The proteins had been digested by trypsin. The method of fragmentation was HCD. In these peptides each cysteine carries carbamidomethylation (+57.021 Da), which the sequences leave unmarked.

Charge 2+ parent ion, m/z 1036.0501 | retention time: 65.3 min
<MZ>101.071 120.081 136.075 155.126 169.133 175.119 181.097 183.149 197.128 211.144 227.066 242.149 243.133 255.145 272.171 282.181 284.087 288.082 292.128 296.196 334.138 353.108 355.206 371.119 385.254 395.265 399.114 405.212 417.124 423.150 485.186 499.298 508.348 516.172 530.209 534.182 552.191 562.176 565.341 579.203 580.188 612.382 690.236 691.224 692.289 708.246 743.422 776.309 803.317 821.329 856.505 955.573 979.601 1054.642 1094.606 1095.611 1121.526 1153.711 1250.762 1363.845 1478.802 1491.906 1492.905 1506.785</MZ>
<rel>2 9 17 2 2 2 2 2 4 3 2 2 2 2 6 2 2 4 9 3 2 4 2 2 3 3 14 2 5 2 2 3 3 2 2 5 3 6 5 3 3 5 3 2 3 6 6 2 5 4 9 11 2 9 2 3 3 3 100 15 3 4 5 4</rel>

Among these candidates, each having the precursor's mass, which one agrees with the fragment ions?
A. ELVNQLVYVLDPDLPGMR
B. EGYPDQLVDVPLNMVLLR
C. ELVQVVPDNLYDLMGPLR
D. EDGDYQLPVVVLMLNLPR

Option: D; peptide: EDGDYQLPVVVLMLNLPR.

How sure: 99%
Matched peaks:
| m/z | ion |
|---|---|
| 1250.762 | y11+ |
| 136.075 | Y immonium |
| 1363.845 | y12+ |
| 399.114 | b4-H2O+ |
| 955.573 | y8+ |
| 292.128 | internal YQ |
| 856.505 | y7+ |
| 1054.642 | y9+ |
| 272.171 | y2+ |
| 708.246 | b6+ |
| 562.176 | b5-H2O+ |
| 743.422 | y6+ |
| 803.317 | b7-H2O+ |
| 1492.905 | y13+ isotope |
| 612.382 | y5+ |
| 417.124 | b4+ |
| 1491.906 | y13+ |
| 821.329 | b7+ |
| 288.082 | internal DGD |
| 197.128 | internal PV |
| 690.236 | b6-H2O+ |
| 499.298 | y4+ |
| 580.188 | b5+ |
| 296.196 | internal PVV |
| 211.144 | internal LP |
| 552.191 | a5+ |
| 395.265 | internal PVVV |
| 508.348 | internal PVVVL |
| 1153.711 | y10+ |
| 385.254 | y3+ |
| 691.224 | b6-NH3+ |
| 405.212 | internal YQL |
| 227.066 | b2-H2O+ |
| 175.119 | y1+ |
| 242.149 | internal QL |
| 183.149 | internal LP-CO |
| 169.133 | internal PV-CO |
| 284.087 | b3-H2O+ |
| 255.145 | y2-NH3+ |
| 101.071 | Q immonium |